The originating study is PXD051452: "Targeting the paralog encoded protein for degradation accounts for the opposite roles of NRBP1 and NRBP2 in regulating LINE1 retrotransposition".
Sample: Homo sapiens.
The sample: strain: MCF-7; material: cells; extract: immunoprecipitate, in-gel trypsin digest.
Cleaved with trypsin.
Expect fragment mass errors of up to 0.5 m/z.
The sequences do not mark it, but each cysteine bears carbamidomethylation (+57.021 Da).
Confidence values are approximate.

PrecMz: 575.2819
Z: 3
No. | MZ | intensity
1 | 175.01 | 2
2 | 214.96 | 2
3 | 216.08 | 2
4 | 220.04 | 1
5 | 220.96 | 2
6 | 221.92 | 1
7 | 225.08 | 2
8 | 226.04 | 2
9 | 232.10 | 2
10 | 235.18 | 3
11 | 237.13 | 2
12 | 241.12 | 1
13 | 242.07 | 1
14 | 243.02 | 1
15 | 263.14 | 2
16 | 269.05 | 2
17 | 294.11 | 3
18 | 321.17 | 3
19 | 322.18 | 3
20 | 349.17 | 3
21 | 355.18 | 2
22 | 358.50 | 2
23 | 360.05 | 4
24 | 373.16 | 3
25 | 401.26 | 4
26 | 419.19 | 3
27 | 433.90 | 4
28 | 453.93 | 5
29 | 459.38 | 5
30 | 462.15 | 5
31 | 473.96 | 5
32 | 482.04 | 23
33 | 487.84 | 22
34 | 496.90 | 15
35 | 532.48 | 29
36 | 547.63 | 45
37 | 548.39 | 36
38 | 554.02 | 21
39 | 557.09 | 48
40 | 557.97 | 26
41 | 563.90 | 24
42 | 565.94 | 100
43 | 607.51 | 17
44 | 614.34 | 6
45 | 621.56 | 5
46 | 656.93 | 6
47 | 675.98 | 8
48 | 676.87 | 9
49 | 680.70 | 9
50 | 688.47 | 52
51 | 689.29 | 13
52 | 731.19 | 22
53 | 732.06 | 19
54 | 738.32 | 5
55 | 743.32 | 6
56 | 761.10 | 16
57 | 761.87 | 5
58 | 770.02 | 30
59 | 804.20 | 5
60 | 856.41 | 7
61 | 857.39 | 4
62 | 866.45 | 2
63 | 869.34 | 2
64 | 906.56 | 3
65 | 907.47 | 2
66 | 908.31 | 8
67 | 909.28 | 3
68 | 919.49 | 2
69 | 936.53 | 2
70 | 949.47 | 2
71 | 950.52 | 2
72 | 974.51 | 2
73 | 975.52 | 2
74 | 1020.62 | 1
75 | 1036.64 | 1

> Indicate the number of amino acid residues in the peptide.
Its length is 17 residues.

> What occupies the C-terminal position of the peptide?
Arginine [R].

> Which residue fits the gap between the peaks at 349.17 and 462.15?
The distance between the peaks is 112.98, which fits the residue mass of leucine or isoleucine (L/I), 113.08.

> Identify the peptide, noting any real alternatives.
DSPSTSRSGGSSRLSSR (95%)

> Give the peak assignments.
349.17: y(3), 453.93: y(9)(2+), 462.15: y(4), 554.02: b(12)(2+), 557.09: b(6)-H2O, 688.47: b(14)(2+), 731.19: b(7), 906.56: y(9), 907.47: y(9) isotope, 975.52: y(10)-H2O